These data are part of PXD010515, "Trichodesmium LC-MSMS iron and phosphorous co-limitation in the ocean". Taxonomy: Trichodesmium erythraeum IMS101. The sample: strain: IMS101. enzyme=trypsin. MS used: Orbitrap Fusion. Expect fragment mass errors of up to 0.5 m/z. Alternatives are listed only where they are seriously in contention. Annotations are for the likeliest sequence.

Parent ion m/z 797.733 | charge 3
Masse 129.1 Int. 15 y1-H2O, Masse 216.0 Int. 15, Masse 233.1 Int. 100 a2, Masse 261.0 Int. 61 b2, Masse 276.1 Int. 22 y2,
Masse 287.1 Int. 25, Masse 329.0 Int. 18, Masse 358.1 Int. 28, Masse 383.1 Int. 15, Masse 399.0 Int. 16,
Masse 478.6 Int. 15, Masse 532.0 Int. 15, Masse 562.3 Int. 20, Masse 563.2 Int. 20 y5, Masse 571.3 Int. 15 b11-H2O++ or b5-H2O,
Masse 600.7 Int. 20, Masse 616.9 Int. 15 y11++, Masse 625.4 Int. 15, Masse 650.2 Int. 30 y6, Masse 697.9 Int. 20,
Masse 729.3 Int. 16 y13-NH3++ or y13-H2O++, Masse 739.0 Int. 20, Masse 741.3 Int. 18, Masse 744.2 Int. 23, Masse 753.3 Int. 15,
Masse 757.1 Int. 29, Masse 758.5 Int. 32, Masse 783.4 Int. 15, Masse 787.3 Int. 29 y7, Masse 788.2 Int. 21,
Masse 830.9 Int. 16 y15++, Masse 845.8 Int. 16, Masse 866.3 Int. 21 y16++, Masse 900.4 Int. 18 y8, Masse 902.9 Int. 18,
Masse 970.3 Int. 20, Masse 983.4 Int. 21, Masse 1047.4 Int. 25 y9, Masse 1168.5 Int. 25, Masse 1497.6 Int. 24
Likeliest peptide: FLLSQAAVSLENAM[Oxidation]LHSSAEEK - strong, 90%
Formula: C103H167N27O36S | Explained intensity: 44% | Backbone bonds with an ion: 10 of 21 | Stretches of unproven order: F1-L2, L3-A6, V8-E11, N12-A13, S18-E20, E21-K22